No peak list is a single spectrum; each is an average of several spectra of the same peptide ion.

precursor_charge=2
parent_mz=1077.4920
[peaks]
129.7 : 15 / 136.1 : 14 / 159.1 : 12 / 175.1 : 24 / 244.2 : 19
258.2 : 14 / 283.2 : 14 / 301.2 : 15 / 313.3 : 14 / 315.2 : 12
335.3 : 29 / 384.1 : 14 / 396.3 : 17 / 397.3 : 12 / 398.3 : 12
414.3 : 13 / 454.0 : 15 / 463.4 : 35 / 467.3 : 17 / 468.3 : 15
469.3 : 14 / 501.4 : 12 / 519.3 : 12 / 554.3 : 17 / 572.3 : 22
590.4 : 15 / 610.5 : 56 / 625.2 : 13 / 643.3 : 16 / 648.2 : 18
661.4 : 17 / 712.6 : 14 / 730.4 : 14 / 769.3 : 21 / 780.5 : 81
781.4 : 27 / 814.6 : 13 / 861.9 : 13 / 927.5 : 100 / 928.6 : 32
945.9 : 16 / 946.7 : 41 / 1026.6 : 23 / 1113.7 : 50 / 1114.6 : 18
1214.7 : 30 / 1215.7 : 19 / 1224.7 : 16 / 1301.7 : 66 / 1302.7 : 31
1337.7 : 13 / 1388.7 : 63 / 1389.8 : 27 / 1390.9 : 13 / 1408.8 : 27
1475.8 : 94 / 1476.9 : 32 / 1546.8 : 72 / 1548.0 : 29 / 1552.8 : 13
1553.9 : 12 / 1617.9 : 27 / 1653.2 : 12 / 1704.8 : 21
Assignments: 175.1 y1 | 335.3 y2 | 463.4 y3 | 610.5 y4 | 780.5 y6 | 927.5 y7 | 1026.6 y8 | 1113.7 y9 | 1214.7 y10 | 1301.7 y11 | 1388.7 y12 | 1475.8 y13 | 1546.8 y14 | 1617.9 y15 | 1704.8 y16 | 258.2 b3-18 | 519.3 b6-18 | 590.4 b7-18 | 661.4 b8-18 | 781.4 y6 isotope | 928.6 y7 isotope | 1114.6 y9 isotope | 1215.7 y10 isotope | 1302.7 y11 isotope | 1389.8 y12 isotope | 1476.9 y13 isotope | 1548.0 y14 isotope
Best candidate: TSSSSSAASSSTSVFGLFQC[+57.0215]R
Match confidence: 99%
Elemental formula: C88H140N26O35S
Calculated mass: 2152.9695 Da

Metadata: Species: Zea mays. The data were collected using HCD fragmentation. Fragment m/z values are accurate only to about 0.5.